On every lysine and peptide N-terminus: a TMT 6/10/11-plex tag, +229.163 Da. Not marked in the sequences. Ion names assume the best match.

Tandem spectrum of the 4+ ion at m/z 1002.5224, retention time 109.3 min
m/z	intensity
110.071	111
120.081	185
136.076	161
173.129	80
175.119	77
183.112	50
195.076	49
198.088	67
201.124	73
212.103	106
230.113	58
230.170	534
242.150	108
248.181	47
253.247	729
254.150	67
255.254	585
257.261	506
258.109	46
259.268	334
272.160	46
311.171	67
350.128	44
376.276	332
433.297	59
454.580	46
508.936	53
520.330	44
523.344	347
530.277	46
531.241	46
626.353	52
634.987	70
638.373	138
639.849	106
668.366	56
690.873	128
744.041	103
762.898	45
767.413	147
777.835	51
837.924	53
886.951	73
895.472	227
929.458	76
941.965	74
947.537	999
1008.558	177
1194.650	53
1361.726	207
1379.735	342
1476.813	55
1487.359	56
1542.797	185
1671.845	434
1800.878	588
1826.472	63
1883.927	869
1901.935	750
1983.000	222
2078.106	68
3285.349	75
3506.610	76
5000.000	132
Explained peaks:
mz,ion
376.276,y1 +K
523.344,y2 +F
638.373,y3 +D
767.413,y4 +E
895.472,y5 +Q
1008.558,y6 +L
1194.650,y8 +SV
947.537,b4
639.849,b7^2 +PSF
1379.735,b8 +T
1542.797,b9 +Y
1671.845,b10 +E
1800.878,b11 +E
1901.935,b12 +T
1361.726,b8-18
762.898,b9-18^2
1883.927,b12-18
1983.000,b13-18
173.129,int(TV-28)
183.112,int(TV-18)
201.124,int(TV)
212.103,int(QT-18)
230.113,int(QT)
242.150,int(LQ)
254.150,int(AIS-18)
258.109,int(QE)
272.160,int(AIS)
120.081,imm. F
136.076,imm. Y
230.170,cleaved tag
Putative IDs:
* MKNDPSFTYEETVQTAISALQSVLQEDFK (confidence 0.90)
PTMs: only the fixed ones
Calculated mass: 4006.0854 Da
Intensity explained: 65%
Cleavages seen: 14 of 28
Protein: Proteasome subunit alpha type (KIW84_013565, A0A9D5BKT1)
Neutral mass: 4006.060 Da
Residues the ladder does not order: M1-D4, P5-F7, V13-Q21, S22-V23

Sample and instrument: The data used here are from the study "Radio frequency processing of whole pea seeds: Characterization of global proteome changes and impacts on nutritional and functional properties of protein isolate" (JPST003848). The biological material was derived from Lathyrus oleraceus subsp. oleraceus. Sample details: material: seed protein isolate. Proteolytic enzyme: trypsin. Spectra from Q Exactive.